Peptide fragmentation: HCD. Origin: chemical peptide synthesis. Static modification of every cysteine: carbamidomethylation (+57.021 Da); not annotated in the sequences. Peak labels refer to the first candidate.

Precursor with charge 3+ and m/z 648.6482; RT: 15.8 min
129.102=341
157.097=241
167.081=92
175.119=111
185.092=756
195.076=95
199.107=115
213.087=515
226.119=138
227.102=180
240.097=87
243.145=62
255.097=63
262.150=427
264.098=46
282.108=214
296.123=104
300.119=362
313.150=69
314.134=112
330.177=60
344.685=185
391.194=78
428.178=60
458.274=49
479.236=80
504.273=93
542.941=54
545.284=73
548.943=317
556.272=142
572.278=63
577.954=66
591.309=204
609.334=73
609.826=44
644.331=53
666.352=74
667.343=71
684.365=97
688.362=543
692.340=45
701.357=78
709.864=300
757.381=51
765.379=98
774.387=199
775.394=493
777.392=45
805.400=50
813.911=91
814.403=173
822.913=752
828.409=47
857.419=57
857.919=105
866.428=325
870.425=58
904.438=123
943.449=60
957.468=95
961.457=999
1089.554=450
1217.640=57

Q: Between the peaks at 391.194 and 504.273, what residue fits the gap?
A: Peak-to-peak difference 113.079; matches leucine or isoleucine (L/I), residue mass 113.084.

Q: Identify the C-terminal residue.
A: Residue: arginine (R).

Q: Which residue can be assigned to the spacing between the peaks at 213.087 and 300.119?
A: The two peaks differ by 87.032; this matches serine (S), residue mass 87.032.

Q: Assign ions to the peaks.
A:
175.119: y1
262.150: y2
391.194: y3
504.273: y4
591.309: y5
688.362: y6
344.685: y6++
775.394: y7
904.438: y8
961.457: y9
1089.554: y10
545.284: y10++
1217.640: y11
666.352: y12++
709.864: y13++
774.387: y14++
822.913: y15++
548.943: y15+++
866.428: y16++
577.954: y16+++
213.087: b2
300.119: b3
757.381: y7-H2O
943.449: y9-H2O
701.357: y13-NH3++
765.379: y14-H2O++
813.911: y15-H2O++
814.403: y15-NH3++
857.419: y16-H2O++
857.919: y16-NH3++
195.076: b2-H2O
282.108: b3-H2O
185.092: a2
199.107: int PE-CO
227.102: int PE
243.145: int NK
296.123: int SPE-H2O
314.134: int SPE
330.177: int SNK
428.178: int PESN
458.274: int SNKK
556.272: int PESNK
684.365: int PESNKK

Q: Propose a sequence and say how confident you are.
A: DPSPESNKKGESPSLESR
Reliability: 99%